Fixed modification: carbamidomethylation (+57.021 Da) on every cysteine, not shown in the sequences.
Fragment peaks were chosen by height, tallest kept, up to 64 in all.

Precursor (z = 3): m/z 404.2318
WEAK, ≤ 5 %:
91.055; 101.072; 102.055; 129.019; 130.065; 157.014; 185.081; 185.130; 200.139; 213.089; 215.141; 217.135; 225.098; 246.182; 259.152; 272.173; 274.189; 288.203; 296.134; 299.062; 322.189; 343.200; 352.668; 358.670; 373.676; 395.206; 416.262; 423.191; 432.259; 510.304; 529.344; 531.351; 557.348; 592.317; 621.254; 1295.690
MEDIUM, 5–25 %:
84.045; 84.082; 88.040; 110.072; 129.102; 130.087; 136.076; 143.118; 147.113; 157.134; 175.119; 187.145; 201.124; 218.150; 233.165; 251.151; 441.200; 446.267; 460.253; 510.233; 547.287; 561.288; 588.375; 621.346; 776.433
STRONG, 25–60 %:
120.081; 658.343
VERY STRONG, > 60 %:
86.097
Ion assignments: 84.082 Imm-K-NH3, 86.097 Imm-L/I, 88.040 Imm-D, 110.072 Imm-H, 129.102 y1-H2O, 130.087 y1-NH3, 147.113 y1, 225.098 b2, 246.182 y2, 296.134 b3, 343.200 int. GSVV, 395.206 b4, 510.233 b5, 531.351 y5, 588.375 y6
Candidate: HSAVDLGSVVVK
How sure: near certain, 99%
Alternatives: none close
Modified residues: none
Molecular formula: C53H91N15O17
Mass error: +1.5 ppm
Backbone bonds with an ion: 8 of 11
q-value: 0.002
Measured neutral mass: 1209.674 Da

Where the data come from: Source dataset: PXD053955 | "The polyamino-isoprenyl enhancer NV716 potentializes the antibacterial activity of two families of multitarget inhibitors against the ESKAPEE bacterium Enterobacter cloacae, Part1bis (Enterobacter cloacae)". Sample: Enterobacter cloacae. Recorded for this sample: strain: ATCC 23355; material: cell lysate; extract: streptavidin enrichment of click-labelled proteins. Digestion enzyme: trypsin. Acquisition instrument: Q Exactive Plus. Fragment peaks have been charge-reduced to 1+ wherever their charge could be determined.